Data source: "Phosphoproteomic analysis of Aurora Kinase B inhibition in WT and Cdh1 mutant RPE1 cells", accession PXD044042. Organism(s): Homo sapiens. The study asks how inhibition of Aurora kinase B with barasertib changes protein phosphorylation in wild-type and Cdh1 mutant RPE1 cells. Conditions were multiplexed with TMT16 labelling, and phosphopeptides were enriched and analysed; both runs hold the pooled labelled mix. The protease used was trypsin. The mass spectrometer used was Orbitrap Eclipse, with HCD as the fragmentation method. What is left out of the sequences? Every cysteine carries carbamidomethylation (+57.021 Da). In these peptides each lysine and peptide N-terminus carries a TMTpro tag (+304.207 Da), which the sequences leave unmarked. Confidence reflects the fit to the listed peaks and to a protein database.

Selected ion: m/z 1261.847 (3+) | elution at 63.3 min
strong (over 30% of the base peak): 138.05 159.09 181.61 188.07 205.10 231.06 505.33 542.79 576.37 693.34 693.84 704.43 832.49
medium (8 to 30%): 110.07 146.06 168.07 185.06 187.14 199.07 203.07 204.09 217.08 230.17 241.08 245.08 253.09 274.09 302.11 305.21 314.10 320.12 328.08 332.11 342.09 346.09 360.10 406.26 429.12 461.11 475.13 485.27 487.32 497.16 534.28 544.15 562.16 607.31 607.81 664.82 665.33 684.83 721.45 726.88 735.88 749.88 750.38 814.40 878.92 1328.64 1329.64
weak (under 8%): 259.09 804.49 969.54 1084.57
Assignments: 110.07: H immonium, 159.09: W immonium, 185.06: int(SD-H2O), 199.07: int(DT-H2O), 203.07: int(SD), 205.10: y1, 217.08: int(DT), 231.06: int(DD), 241.08: int(EE-H2O), 245.08: int(DE), 253.09: int(HD), 259.09: int(EE), 302.11: y2-H2O, 305.21: cleaved tag, 314.10: int(DDT-H2O), 320.12: y2, 332.11: int(DDT), 342.09: int(DED-H2O), 346.09: int(DDD), 360.10: int(DED), 406.26: b1, 461.11: int(DDDD), 475.13: int(EDDD), 485.27: b6²⁺, 487.32: b2-H2O, 497.16: int(HDED), 505.33: b2, 534.28: b7-NH3²⁺, 542.79: b7²⁺, 576.37: b3, 607.31: b8²⁺, 664.82: b9²⁺, 665.33: b9²⁺ 13C, 684.83: b10-NH3²⁺, 693.34: b10²⁺, 693.84: b10²⁺ 13C, 704.43: b4, 749.88: b11²⁺, 750.38: b11²⁺ 13C, 804.49: a5, 814.40: b12²⁺, 832.49: b5, 878.92: b13²⁺, 969.54: b6, 1084.57: b7, 1328.64: b9, 1329.64: b9 13C
Best hit: TVAQQHDEDGIEEEDDDDDEIDDDDTISDW [confident, 99%]
Mods: only the fixed ones
Share of listed intensity explained: 70%
Bond coverage: 15 of 29
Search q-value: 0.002
Observed mass: 3782.519 Da
Specificity: one end was not made by the enzyme
Order not fixed by the main ion series: E14-S28